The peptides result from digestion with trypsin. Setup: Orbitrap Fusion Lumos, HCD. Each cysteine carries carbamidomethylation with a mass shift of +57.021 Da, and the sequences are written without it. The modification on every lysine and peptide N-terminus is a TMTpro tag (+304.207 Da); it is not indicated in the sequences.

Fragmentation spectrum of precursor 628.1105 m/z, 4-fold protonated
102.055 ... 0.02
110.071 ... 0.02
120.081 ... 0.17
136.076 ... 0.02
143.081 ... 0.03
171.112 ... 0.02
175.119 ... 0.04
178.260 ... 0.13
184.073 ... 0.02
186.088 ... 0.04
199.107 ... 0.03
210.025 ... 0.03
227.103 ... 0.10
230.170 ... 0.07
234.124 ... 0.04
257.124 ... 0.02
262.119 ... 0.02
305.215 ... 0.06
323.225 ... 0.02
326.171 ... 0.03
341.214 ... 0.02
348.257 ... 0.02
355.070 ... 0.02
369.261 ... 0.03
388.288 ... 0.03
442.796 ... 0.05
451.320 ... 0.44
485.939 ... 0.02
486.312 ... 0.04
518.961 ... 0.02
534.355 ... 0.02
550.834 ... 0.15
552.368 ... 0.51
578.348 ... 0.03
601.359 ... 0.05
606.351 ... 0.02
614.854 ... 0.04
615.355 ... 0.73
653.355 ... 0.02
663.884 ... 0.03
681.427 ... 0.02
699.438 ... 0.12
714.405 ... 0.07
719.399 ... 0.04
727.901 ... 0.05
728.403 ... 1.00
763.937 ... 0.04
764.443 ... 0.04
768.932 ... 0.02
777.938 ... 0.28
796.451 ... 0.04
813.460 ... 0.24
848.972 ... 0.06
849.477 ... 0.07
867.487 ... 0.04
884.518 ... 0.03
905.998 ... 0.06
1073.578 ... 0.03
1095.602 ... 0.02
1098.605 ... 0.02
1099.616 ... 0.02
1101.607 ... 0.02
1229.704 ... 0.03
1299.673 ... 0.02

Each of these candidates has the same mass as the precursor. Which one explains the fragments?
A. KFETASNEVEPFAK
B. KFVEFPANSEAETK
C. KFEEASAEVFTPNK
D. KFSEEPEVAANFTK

D (KFSEEPEVAANFTK).

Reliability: firm, 99%
What each peak is: 451.32: y1, 552.37: y2, 699.44: y3, 884.52: y5, 369.26: b1^2, 442.80: b2^2, 486.31: b3^2, 550.83: b4^2, 1229.70: b5, 615.36: b5^2, 663.88: b6^2, 728.40: b7^2, 777.94: b8^2, 813.46: b9^2, 848.97: b10^2, 906.00: b11^2, 534.36: y2-H2O, 681.43: y3-H2O, 341.21: y3-H2O^2, 796.45: y4-NH3, 867.49: y5-NH3, 606.35: b5-H2O^2, 719.40: b7-H2O^2, 768.93: b8-H2O^2, 143.08: internal AA, 171.11: internal VA, 186.09: internal AN, 199.11: internal EP-CO, 227.10: internal EP, 234.12: internal NF-CO, 257.12: internal AAN, 262.12: internal NF, 326.17: internal PEV, 102.06: immonium E, 120.08: immonium F, 305.22: intact tag, 849.48: b10^2 iso1